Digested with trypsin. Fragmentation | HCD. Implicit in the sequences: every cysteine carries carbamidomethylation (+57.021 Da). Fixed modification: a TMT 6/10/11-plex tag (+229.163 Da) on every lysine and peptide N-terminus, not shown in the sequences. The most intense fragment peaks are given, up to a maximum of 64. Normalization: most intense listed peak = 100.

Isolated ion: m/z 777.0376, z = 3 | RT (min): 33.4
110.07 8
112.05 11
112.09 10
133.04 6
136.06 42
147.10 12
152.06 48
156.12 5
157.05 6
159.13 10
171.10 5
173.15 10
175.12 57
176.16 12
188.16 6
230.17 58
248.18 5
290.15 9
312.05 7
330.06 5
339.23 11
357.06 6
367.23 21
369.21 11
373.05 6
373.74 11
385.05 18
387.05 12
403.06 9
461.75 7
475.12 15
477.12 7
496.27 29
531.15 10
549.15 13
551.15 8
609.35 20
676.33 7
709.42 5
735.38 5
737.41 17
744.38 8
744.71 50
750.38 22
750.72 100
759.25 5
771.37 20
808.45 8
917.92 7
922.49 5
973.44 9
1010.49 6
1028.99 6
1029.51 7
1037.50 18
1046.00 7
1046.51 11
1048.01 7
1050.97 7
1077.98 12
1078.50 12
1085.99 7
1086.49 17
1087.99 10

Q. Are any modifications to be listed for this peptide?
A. Yes, as follows: phosphorylation on Y8.

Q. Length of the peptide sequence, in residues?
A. Residue count: 14.

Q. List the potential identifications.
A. HELQANCY(ph)EEVKDR, probability 99%

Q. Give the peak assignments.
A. 110.07 imm(H), 112.09 imm(R-NH3), 133.04 imm(C(cam)), 175.12 y1, 230.17 whole tag, 290.15 y2, 339.23 a1, 367.23 b1, 369.21 b4²⁺, 373.74 y4²⁺, 461.75 b6²⁺, 496.27 b2, 609.35 b3, 709.42 a4, 737.41 b4, 744.38 precursor-H3PO4³⁺, 771.37 precursor-NH3³⁺, 808.45 b5, 922.49 b6

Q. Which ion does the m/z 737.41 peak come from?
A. At m/z 737.41 the ion is b4, which denotes the first 4 residues (HELQ), charge 1+.

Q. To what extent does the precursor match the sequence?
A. -2.8 ppm, based on a calculated m/z of 777.0398.

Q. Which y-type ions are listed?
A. y1, y2 and y4.